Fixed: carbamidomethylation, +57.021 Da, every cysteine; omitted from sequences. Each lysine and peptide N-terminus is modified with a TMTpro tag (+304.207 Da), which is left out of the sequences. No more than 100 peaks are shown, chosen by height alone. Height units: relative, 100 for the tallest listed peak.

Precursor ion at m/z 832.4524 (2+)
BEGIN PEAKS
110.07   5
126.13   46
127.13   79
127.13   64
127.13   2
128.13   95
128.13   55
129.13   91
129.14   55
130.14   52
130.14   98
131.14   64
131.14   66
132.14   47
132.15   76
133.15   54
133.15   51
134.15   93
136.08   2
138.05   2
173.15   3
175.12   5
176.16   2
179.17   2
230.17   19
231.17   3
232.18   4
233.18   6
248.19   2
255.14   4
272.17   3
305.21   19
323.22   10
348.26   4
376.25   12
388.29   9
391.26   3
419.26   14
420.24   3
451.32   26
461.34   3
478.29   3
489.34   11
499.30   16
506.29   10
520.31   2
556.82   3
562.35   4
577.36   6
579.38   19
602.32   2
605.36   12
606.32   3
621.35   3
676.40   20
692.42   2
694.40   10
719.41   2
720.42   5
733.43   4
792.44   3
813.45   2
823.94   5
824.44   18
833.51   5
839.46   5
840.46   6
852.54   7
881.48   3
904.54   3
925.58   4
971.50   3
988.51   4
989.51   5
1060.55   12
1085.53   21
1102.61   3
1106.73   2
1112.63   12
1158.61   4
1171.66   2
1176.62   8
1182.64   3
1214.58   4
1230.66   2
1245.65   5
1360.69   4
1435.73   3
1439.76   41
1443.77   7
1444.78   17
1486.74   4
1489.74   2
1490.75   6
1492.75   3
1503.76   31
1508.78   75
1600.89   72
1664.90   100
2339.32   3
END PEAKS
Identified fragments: y1 at 451.32 | y2 at 579.38 | y3 at 694.40 | y5 at 988.51 | y7 at 1158.61 | y8 at 1245.65 | b1 at 419.26 | b2 at 506.29 | b3 at 605.36 | b4 at 676.40 | b5 at 839.46 | b7 at 1085.53 | y2-NH3 at 562.35 | a1 at 391.26 | a2 at 478.29 | a3 at 577.36 | prec-NH3++ at 823.94 | immonium Y at 136.08 | tag ion at 305.21 | tag reporter at 126.13 | tag reporter at 127.13 | tag reporter at 127.13 | tag reporter at 127.13 | tag reporter at 128.13 | tag reporter at 128.13 | tag reporter at 129.13 | tag reporter at 129.14 | tag reporter at 130.14 | tag reporter at 130.14 | tag reporter at 131.14 | tag reporter at 131.14 | tag reporter at 132.14 | tag reporter at 132.15 | tag reporter at 133.15 | tag reporter at 133.15 | tag reporter at 134.15 | y5 isotope at 989.51
Match: NSVAYMDQK - 99%
PTMs: only the fixed ones | Molecular formula: C60[13C]14H120N14[15N]4O22S | Monoisotopic mass: 1662.8896 Da | Error: +0.4 ppm | Cleavages seen: 8 of 8 | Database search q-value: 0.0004 | Protein: Collagen alpha-1(I) chain (COL1A1, A0A9F2KUT7) | Residues: 1363-1371 | Residues whose order the peaks leave open: none

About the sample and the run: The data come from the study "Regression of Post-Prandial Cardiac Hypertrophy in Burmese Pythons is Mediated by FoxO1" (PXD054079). Sample: Python bivittatus. Digestion protease: trypsin. The instrument was Q Exactive HF-X. Processing: isotope clusters collapsed and converted to charge 1; other peaks left as measured.